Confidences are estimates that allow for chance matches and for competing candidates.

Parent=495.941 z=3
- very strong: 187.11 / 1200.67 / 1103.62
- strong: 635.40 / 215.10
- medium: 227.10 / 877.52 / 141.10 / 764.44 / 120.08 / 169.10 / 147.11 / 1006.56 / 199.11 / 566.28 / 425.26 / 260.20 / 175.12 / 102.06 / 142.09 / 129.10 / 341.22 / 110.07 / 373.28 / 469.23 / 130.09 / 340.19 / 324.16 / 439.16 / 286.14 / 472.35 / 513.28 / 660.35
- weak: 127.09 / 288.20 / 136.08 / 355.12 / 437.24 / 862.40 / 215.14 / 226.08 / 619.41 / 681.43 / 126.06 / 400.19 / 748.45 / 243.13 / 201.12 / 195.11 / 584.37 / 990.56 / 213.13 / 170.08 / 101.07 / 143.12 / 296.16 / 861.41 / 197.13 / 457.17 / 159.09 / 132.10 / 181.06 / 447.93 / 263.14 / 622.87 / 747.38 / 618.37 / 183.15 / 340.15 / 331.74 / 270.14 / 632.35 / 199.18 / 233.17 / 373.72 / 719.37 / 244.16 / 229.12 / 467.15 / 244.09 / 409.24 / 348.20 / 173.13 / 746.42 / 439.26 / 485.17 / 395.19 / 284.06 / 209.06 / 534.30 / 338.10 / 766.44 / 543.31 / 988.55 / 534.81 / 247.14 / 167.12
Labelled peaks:
y1 +R	175.12
y2 +L	288.20
y3 +H	425.26
y3^2	213.13
y5 +PL	635.40
y6 +E	764.44
y7 +I	877.52
y7^2	439.26
y8 +E	1006.56
y9 +P	1103.62
y10 +P	1200.67
b2 +DV	215.10
b3 +A	286.14
y5-17	618.37
y6-18	746.42
y6-18^2	373.72
y8-18	988.55
y9-18^2	543.31
a2	187.11
AP-28 internal	141.10
PP-28 internal	167.12
AP internal	169.10
PP internal	195.11
PE-28 internal	199.11
EI-28 internal	215.14
PE internal	227.10
EI internal	243.13
PPE internal	324.16
PEI internal	340.19
PLH internal	348.20
APPE internal	395.19
PPEI internal	437.24
PEIE internal	469.23
PPEIE internal	566.28
E immonium	102.06
H immonium	110.07
Suggested sequence: DVAPPEIEPLHLR (0.99)
Molecular formula: C67H108N18O20; Intensity explained: 76%; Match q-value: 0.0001; Order not shown by the fragments: D1-V2, P9-L10

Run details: Species of origin: Danio rerio. The sample: material: larval heads. Proteolysis: trypsin. Measurements were performed with Q Exactive as the instrument. The software merged each recognised isotope cluster into one peak at charge 1.